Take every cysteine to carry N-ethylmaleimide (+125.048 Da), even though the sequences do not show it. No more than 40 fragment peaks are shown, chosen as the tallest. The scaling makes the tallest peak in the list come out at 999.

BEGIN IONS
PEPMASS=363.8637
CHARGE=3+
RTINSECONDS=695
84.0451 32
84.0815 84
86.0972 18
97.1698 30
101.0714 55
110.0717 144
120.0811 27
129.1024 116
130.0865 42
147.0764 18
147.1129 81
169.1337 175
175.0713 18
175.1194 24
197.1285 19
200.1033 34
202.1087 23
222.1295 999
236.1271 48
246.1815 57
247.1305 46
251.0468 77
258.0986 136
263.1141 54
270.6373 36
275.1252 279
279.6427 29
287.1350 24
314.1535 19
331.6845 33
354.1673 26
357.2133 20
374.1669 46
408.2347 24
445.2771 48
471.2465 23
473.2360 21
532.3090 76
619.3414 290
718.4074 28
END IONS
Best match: HHPVSSAQVK
Confidence: secure, 99%
Close rivals: none
Elemental formula: C47H76N16O14; Calculated monoisotopic mass: 1088.5727 Da; Mass error: -3.1 ppm; Explained intensity: 49%; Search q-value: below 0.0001; Measured neutral mass: 1088.569 Da; Residues the ladder does not order: A7-Q8
Fragment annotation: 619.3414 = y6, 275.1252 = b2, 110.0717 = imm(H), 129.1024 = y1-H2O, 84.0815 = imm(K-NH3), 147.1129 = y1, 532.3090 = y5, 246.1815 = y2, 101.0714 = imm(Q), 236.1271 = b4^2, 445.2771 = y4, 247.1305 = a2, 374.1669 = SSAQ internal, 130.0865 = y1-NH3, 270.6373 = b5-H2O^2, 84.0451 = imm(Q-NH3), 279.6427 = b5^2, 718.4074 = y7, 354.1673 = b3-H2O, 408.2347 = y8^2, 287.1350 = SAQ internal, 471.2465 = b4, 357.2133 = y3-NH3, 314.1535 = b6-H2O^2

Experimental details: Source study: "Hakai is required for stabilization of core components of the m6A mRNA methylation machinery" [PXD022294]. Organism: Drosophila melanogaster. Experimental condition: strain: S2R+; material: cells; genotype: control knockdown (lacZ dsRNA). Proteolysis was carried out with trypsin. Recorded with HCD fragmentation (instrument: Q Exactive Plus).